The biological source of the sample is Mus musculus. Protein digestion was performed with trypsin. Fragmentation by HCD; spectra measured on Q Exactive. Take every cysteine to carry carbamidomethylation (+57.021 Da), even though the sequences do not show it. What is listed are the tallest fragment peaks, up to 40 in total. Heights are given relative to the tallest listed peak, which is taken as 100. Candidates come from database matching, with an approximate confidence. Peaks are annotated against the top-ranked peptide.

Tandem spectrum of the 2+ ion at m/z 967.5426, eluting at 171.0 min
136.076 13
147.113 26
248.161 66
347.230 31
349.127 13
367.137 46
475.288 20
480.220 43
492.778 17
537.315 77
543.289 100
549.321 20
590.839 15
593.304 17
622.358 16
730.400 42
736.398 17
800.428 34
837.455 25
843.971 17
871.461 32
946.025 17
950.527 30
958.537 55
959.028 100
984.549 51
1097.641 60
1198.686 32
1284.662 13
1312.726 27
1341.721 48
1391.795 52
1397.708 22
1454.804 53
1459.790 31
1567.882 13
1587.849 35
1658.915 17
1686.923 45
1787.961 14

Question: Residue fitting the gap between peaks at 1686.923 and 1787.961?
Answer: A gap of 101.038 fits threonine (T), residue mass 101.048.

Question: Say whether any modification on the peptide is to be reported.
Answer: No, there is none to report.

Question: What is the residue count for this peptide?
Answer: The peptide is 18 residues long.

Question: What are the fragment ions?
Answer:
147.113 y1
248.161 y2
347.230 y3
475.288 y4
622.358 y5
736.398 y6
837.455 y7
950.527 y8
1391.795 y13
543.289 b5
800.428 b8
871.461 b9
984.549 b10
492.778 b10++
1097.641 b11
549.321 b11++
1198.686 b12
1312.726 b13
1459.790 b14
730.400 b14++
1587.849 b15
1686.923 b16
843.971 b16++
1787.961 b17
1658.915 y16-H2O
590.839 b12-H2O++
958.537 p-H2O++
959.028 p-NH3++

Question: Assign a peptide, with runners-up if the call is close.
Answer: {"RTAVDSGIALLTNFQVTK": 0.99}
Probable co-eluting peptide: DNHLLGTFDLTGIPPAPR, charge 2, m/z 967.51; its peaks: b3 367.137, b4 480.220, y5 537.315, b5 593.304, y13 1341.721, b13 1397.708, y14 1454.804, y15 1567.882